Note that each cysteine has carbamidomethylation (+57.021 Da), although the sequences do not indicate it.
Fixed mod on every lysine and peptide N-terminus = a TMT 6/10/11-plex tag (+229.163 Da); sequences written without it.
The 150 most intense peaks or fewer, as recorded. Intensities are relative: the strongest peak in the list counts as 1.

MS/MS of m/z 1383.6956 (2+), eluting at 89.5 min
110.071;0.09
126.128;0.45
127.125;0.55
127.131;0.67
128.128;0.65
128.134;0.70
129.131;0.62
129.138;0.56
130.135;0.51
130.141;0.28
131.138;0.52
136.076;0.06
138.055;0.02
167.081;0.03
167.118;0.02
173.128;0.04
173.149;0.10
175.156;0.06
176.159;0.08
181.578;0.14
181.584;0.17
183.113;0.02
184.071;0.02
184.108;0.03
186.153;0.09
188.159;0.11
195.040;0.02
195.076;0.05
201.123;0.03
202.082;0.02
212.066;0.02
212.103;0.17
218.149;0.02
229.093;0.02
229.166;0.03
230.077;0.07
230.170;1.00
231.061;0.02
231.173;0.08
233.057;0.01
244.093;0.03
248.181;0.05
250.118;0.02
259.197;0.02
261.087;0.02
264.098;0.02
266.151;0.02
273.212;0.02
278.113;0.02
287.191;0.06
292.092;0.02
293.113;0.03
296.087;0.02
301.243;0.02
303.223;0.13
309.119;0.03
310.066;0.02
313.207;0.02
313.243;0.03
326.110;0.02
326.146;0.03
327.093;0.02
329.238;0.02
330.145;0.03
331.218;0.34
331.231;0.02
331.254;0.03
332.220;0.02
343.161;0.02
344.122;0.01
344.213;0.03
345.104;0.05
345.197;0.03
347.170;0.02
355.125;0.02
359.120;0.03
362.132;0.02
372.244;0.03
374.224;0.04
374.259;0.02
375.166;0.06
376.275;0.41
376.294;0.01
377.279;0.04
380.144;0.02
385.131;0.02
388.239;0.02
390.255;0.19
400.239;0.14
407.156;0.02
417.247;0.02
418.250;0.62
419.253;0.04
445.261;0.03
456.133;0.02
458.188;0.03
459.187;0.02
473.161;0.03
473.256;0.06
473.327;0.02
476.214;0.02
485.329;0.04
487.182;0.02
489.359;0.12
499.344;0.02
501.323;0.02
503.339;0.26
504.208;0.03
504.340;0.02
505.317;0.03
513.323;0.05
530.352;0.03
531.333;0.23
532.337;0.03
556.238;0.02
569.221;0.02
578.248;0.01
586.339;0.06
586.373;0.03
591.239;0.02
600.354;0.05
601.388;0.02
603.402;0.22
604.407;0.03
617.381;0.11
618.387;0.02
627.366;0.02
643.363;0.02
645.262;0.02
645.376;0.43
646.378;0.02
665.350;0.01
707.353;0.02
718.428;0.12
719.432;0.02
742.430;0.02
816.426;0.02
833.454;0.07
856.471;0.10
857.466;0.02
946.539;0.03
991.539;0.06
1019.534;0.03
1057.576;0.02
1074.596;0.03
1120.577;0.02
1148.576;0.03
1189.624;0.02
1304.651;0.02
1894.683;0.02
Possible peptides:
1. TSINPNYESLNDDQIDDNIK (99%)
Elemental formula: C112[13C]8H190N28[15N]2O44
Theoretical neutral mass: 2765.3761 Da
Bond coverage: 17 of 19
Order not shown by the fragments: S9-N11
Matched peaks: 126.128 [tag reporter], 127.125 [tag reporter], 127.131 [tag reporter], 128.128 [tag reporter], 128.134 [tag reporter], 129.131 [tag reporter], 129.138 [tag reporter], 130.135 [tag reporter], 130.141 [tag reporter], 131.138 [tag reporter], 136.076 [immonium Y], 173.128 [internal SI-CO], 183.113 [internal SI-H2O], 184.108 [internal NP-CO], 201.123 [internal SI], 202.082 [internal ND-CO], 212.103 [internal NP], 230.077 [internal ND], 230.170 [whole tag], 231.061 [internal DD], 231.173 [whole tag 13C], 244.093 [internal DQ], 250.118 [internal NY-CO], 278.113 [internal NY], 293.113 [internal YE], 303.223 [a1], 326.146 [internal NPN], 331.218 [b1], 332.220 [b1 13C], 343.161 [internal LND], 345.104 [internal NDD], 359.120 [internal DDQ], 362.132 [internal YES-H2O], 375.166 [internal PNY], 376.275 [y1], 377.279 [y1 13C], 380.144 [internal YES], 390.255 [a2], 400.239 [b2-H2O], 407.156 [internal NYE], 418.250 [b2], 419.253 [b2 13C], 458.188 [internal LNDD], 459.187 [internal LNDD 13C], 473.161 [internal NDDQ], 489.359 [y2], 503.339 [a3], 504.208 [internal PNYE], 504.340 [a3 13C], 513.323 [b3-H2O], 531.333 [b3], 532.337 [b3 13C], 586.373 [y3-NH3], 591.239 [internal PNYES], 603.402 [y3], 604.407 [y3 13C], 617.381 [a4], 618.387 [a4 13C], 627.366 [b4-H2O], 645.376 [b4], 646.378 [b4 13C], 718.428 [y4], 719.432 [y4 13C], 742.430 [b5], 816.426 [y5-NH3], 833.454 [y5], 856.471 [b6], 946.539 [y6], 991.539 [a7], 1019.534 [b7], 1057.576 [y7-NH3], 1074.596 [y7], 1120.577 [a8], 1148.576 [b8], 1189.624 [y8], 1304.651 [y9]

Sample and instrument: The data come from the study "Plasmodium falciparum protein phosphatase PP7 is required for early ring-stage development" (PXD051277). The material is from Plasmodium falciparum 3D7. Conditions of this sample: strain: 3D7 DiCre PP7-HA:loxP; material: schizonts (saponin-lysed parasite pellet); medium: RPMI 1640 with Albumax II in human erythrocytes; extract: SMOAC phosphopeptide enrichment, basic reversed-phase fractionation; tmt channels: vehicle (DMSO) vs rapamycin-induced PP7 disruption, 5 each; fraction: fraction 4. The proteins had been digested by trypsin. MS2 spectra: HCD, acquired on Orbitrap Eclipse.